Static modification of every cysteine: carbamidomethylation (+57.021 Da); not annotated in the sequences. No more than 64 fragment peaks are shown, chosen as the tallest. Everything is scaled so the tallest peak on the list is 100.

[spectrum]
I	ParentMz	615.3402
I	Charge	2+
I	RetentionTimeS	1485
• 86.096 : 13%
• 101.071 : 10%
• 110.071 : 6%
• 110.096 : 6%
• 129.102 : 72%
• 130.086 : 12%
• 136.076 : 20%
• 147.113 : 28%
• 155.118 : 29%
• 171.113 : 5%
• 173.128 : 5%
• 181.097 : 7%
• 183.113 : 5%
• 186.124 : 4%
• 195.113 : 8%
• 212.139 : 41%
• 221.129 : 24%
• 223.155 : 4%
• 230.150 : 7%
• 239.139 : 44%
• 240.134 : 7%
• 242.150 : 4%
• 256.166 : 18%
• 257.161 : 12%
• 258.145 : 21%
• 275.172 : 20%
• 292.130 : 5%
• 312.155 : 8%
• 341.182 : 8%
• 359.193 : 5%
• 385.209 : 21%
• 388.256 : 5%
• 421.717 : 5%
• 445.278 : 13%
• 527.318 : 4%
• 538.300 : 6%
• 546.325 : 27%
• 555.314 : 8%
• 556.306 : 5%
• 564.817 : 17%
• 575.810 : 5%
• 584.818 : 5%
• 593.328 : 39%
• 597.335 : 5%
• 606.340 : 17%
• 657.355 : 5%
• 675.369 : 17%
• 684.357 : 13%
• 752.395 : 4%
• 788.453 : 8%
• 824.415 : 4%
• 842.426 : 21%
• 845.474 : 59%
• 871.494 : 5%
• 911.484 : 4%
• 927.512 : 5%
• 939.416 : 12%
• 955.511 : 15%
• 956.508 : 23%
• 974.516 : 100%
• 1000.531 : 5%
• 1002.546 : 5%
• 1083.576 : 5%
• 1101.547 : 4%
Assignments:
mz,ion
147.113,y1
275.172,y2
388.256,y3
445.278,y4
546.325,y5
675.369,y6
788.453,y7
845.474,y8
974.516,y9
256.166,b2
385.209,b3
555.314,b5
684.357,b6
842.426,b8
421.717,b8²⁺
955.511,b9
1083.576,b10
129.102,y1-H2O
130.086,y1-NH3
257.161,y2-H2O
258.145,y2-NH3
657.355,y6-H2O
956.508,y9-H2O
239.139,b2-NH3
824.415,b8-H2O
527.318,a5
927.512,a9
606.340,p-H2O²⁺
171.113,GL internal
242.150,LQ internal
86.096,imm. L/I
101.071,imm. Q
Interpretation: [Delta:H(2)C(2)]-TKEGLETGLQK
Match confidence: high
PTMs: an acetaldehyde adduct on the N-terminus
Mass error: -0.4 ppm
Intensity explained: 66%
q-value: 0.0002
From protein: succinate dehydrogenase (sdhA, A0A0S3UKA6)
Neutral mass: 1228.666 Da

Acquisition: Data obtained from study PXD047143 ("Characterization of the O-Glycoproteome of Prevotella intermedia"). Species of origin: Prevotella intermedia ATCC 25611 = DSM 20706. Sample details: strain: ATCC 25611. Protease: trypsin. MS used: Orbitrap Fusion Lumos.